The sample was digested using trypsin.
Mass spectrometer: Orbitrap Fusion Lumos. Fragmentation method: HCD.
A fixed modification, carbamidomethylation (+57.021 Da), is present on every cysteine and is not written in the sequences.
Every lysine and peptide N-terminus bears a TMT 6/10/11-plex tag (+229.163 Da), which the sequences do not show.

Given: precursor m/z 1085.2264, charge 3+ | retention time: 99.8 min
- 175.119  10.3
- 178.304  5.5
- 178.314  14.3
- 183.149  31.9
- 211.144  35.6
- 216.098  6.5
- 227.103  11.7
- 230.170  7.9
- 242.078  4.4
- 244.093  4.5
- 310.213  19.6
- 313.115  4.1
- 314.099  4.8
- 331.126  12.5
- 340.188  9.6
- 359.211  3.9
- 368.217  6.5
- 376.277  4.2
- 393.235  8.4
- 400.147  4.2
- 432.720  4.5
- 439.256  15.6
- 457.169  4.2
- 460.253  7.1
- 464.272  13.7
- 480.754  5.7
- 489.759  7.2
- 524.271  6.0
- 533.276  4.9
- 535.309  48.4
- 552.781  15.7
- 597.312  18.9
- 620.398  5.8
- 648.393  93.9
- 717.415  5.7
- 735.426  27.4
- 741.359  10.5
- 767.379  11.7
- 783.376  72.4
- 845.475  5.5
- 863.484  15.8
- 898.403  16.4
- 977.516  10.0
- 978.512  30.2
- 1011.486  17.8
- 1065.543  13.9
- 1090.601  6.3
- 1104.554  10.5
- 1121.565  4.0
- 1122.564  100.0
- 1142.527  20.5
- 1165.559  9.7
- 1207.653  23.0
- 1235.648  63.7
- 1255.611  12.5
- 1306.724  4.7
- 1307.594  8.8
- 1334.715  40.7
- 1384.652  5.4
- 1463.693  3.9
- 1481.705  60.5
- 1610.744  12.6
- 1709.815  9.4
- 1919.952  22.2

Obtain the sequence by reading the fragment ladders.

Precursor record: m/z 1085.2264 | charge 3+ | neutral mass 3252.657 Da.

y-ion ladder, read starting at the C-terminus, from H2O plus a proton (19.018):
y1 175.119: +156.101 = R
y 460.253: +285.134 = a gap (could be E + R, or V + W, in either order)
y 597.312: +137.059 = H
y 783.376: +186.064 = a gap (could be W, or A + D, or E + G, in either order)
y 898.403: +115.027 = D
y 1011.486: +113.083 = L/I
y 1142.527: +131.041 = M
y 1255.611: +113.084 = L/I
y 1384.652: +129.041 = E
y 1481.705: +97.053 = P
y 1610.744: +129.039 = E
y 1709.815: +99.071 = V
y 1919.952: +210.137 = a gap (could be L/I + P, in either order)
From the final y ion to the whole peptide (MH+): 1333.71 = a gap that this step does not resolve

We read the b series from the N-terminus, starting from a proton (1.007):
b1 393.235: +392.228 = Y with the terminal +229.16
b2 464.272: +71.037 = A
b3 535.309: +71.037 = A
b4 648.393: +113.084 = L/I
b5 735.426: +87.033 = S
b6 863.484: +128.058 = Q
b7 978.512: +115.028 = D
b8 1065.543: +87.031 = S
b9 1122.564: +57.021 = G
b10 1235.648: +113.084 = L/I
b11 1334.715: +99.067 = V

What the steps support is YAALSQDSGLV[210.137 Da]VEPELMLD[186.064 Da]H[285.134 Da]R; they leave the rest open. L stands for leucine or isoleucine, which have the same mass.

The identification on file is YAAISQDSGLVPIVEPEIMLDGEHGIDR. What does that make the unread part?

PI weighs 210.137, for the gap of 210.137.
GE weighs 186.064, for the gap of 186.064.
GID weighs 285.132, for the gap of 285.134.
The whole peptide comes to 3252.654 Da, against 3252.657 measured.

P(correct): 0.99
Fragment assignments: 175.119 y1, 460.253 y4, 597.312 y5, 783.376 y7, 898.403 y8, 1011.486 y9, 1142.527 y10, 1255.611 y11, 1384.652 y12, 1481.705 y13, 741.359 y13^2+, 1610.744 y14, 1709.815 y15, 1919.952 y17, 393.235 b1, 464.272 b2, 535.309 b3, 648.393 b4, 735.426 b5, 863.484 b6, 978.512 b7, 1065.543 b8, 1122.564 b9, 1235.648 b10, 1334.715 b11, 1463.693 y13-H2O, 717.415 b5-H2O, 845.475 b6-H2O, 1104.554 b9-H2O, 620.398 a4, 1207.653 a10, 1306.724 a11, 183.149 int(PI-CO), 211.144 int(PI), 216.098 int(SQ), 227.103 int(EP), 244.093 int(QD), 310.213 int(LVP), 313.115 int(SQD-H2O), 331.126 int(SQD), 340.188 int(PEI), 439.256 int(PIVE), 230.170 intact tag